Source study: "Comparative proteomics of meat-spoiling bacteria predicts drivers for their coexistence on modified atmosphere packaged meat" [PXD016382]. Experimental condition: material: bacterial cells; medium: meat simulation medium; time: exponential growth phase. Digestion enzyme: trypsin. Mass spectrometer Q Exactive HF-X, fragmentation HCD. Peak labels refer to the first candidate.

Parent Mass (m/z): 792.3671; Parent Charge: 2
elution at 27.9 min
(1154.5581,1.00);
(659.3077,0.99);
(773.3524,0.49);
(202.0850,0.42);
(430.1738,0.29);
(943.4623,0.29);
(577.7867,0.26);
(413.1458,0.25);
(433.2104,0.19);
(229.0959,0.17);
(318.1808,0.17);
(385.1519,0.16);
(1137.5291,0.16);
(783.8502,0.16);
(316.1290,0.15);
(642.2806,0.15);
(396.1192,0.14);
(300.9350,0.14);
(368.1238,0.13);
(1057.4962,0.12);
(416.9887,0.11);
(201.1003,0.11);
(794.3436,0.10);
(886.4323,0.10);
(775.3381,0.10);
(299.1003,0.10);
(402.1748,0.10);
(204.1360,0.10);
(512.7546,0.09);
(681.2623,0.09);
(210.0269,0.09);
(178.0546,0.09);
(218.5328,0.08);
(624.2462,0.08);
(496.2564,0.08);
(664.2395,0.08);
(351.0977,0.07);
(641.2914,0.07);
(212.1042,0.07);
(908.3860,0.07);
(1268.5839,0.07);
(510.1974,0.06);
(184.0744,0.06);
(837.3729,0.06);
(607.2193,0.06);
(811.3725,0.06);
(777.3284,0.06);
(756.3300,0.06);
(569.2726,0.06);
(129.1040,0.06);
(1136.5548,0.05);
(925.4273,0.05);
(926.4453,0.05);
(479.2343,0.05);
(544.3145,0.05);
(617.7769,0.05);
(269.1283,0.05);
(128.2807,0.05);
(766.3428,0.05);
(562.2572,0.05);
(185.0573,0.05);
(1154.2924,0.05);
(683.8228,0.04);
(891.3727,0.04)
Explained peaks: [(204.1360, "y2"), (318.1808, "y3"), (433.2104, "y4"), (562.2572, "y5"), (659.3077, "y6"), (773.3524, "y7"), (886.4323, "y8"), (943.4623, "y9"), (1057.4962, "y10"), (1154.5581, "y11"), (577.7867, "y11^2"), (1268.5839, "y12"), (202.0850, "b2"), (316.1290, "b3"), (430.1738, "b4"), (811.3725, "b8"), (925.4273, "b9"), (129.1040, "y1-H2O"), (641.2914, "y6-H2O"), (642.2806, "y6-NH3"), (756.3300, "y7-NH3"), (926.4453, "y9-NH3"), (1136.5548, "y11-H2O"), (1137.5291, "y11-NH3"), (569.2726, "y11-NH3^2"), (184.0744, "b2-H2O"), (185.0573, "b2-NH3"), (299.1003, "b3-NH3"), (413.1458, "b4-NH3"), (510.1974, "b5-NH3"), (624.2462, "b6-NH3"), (681.2623, "b7-NH3"), (794.3436, "b8-NH3"), (908.3860, "b9-NH3"), (783.8502, "precursor-NH3^2"), (201.1003, "int(NN-CO)"), (212.1042, "int(NP)"), (229.0959, "int(NN)"), (269.1283, "int(PNG)"), (496.2564, "int(PNGLN)")]
Rank 1: SNNNPNGLNPEDNGK, probability 0.99
Formula: C62H98N22O27 | Monoisotopic mass: 1582.6972 Da | Precursor error: +14.2 ppm | Cleavages seen: 12 of 14 | Order not shown by the fragments: S1-N2, G14-K15